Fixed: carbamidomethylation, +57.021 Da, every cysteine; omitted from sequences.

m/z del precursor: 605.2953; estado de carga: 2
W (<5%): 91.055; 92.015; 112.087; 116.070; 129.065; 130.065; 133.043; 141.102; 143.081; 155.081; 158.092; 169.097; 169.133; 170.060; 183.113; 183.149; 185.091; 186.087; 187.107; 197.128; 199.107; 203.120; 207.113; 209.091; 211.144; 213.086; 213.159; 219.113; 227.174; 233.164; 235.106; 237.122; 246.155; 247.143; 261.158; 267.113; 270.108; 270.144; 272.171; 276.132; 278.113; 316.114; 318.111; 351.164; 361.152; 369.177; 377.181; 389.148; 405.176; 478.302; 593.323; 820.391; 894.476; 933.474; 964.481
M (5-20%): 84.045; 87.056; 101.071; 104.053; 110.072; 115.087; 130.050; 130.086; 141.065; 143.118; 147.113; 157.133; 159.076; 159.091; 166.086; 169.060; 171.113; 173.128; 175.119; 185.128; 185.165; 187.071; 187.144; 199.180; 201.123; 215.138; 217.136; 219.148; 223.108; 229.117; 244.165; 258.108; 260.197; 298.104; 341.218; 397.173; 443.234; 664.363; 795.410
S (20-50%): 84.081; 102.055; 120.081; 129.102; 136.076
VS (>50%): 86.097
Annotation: L/I immonium at 86.10, F immonium at 120.08, y1-H2O at 129.10, a1 at 102.06, K-NH3 immonium at 84.08, E-H2O immonium at 84.05, y1 at 147.11, b2 at 187.07, y6 at 664.36, y1-NH3 at 130.09, M immonium at 104.05, b3-H2O at 298.10, b2-H2O at 169.06, y7 at 795.41, y2 at 260.20, a2 at 159.08, internal ADA at 258.11, b4-H2O at 397.17, y4 at 478.30, b3 at 316.11, y8 at 894.48, internal MAD at 318.11, internal ADAF at 405.18, internal MADA at 389.15, y5 at 593.32
Interpretation: EGEVMADAFIK
Confidence: almost certain
Modifications: none
Elemental formula: C53H84N12O18S
Precursor error: +1.1 ppm
Explained intensity: 49%
Measured neutral mass: 1208.576 Da

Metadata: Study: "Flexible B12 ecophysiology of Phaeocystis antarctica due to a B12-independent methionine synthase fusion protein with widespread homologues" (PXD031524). The biological source of the sample is Phaeocystis antarctica. Tryptic digests of culture proteins; trap and C18 reverse-phase nano-LC (140 min gradient) on a Q Exactive Orbitrap, data-dependent top-10 MS2, label-free. Digestion enzyme: trypsin. The experiment used Q Exactive as its mass spectrometer.